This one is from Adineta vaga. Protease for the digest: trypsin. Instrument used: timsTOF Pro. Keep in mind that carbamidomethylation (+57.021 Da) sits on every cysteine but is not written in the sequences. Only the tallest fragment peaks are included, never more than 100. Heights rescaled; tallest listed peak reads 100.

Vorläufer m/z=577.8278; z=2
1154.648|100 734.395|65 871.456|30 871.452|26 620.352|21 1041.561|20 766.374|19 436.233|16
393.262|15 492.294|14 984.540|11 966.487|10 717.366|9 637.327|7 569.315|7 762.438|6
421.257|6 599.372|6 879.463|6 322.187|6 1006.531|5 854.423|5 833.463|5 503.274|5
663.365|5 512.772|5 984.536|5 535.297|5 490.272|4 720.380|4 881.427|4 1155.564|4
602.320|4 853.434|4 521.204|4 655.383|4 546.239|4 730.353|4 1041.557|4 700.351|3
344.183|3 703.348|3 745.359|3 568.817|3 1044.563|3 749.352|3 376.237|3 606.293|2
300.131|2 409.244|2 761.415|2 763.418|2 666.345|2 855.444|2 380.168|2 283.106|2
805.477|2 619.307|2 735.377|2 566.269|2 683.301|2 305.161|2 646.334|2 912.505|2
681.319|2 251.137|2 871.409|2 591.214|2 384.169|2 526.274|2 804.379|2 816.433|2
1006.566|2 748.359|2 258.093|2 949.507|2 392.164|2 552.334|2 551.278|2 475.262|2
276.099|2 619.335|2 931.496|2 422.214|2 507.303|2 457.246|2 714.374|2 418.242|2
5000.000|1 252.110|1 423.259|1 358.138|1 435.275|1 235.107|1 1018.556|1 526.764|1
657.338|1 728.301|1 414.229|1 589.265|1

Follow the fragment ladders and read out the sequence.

Given a precursor m/z of 577.8278 and a charge of 2+, the neutral mass equals 1153.641 Da.

y ladder, read from the C-terminal end, beginning with water plus a proton (19.018):
y2 322.187: +303.169 = a gap that may be F + R (this step gives no order)
y3 435.275: +113.088 = L/I
y4 492.294: +57.019 = G
y5 620.352: +128.058 = Q
y6 734.395: +114.043 = N
y7 871.452: +137.057 = H
y8 984.536: +113.084 = L/I
y9 1041.557: +57.021 = G
Delta mass, final y ion to intact peptide (MH+): 113.09 = L/I

Start at 1.007 (a proton) and follow the b series from the N-terminus:
b ion 421.257: +420.250 = an open gap
b ion 535.297: +114.040 = N
b ion 663.365: +128.068 = Q
b ion 720.380: +57.015 = G
b ion 833.463: +113.083 = L/I
How far from the last b ion to MH+ minus water? 303.17 = a gap that may be F + R (this step gives no order)

Partial sequence: LGLHNQGL(303.169 Da). L is written for L/I.

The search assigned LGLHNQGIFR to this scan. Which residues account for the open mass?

The gap of 303.169 is FR, calculated 303.170.
Total: 1153.636 Da calculated, 1153.641 Da from the precursor.

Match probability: 0.99
Peak labels:
| m/z | ion |
|---|---|
| 322.187 | y2 |
| 435.275 | y3 |
| 492.294 | y4 |
| 620.352 | y5 |
| 734.395 | y6 |
| 871.452 | y7 |
| 436.233 | y7++ |
| 984.536 | y8 |
| 1041.557 | y9 |
| 421.257 | b4 |
| 535.297 | b5 |
| 663.365 | b6 |
| 720.380 | b7 |
| 833.463 | b8 |
| 305.161 | y2-NH3 |
| 418.242 | y3-NH3 |
| 475.262 | y4-NH3 |
| 717.366 | y6-NH3 |
| 854.423 | y7-NH3 |
| 512.772 | y9-NH3++ |
| 646.334 | b6-NH3 |
| 703.348 | b7-NH3 |
| 816.433 | b8-NH3 |
| 393.262 | a4 |
| 507.303 | a5 |
| 568.817 | parent-H2O++ |
| 569.315 | parent-NH3++ |
| 1154.648 | parent |
| 300.131 | internal NQG |
| 380.168 | internal HNQ |
| 422.214 | internal GLHN |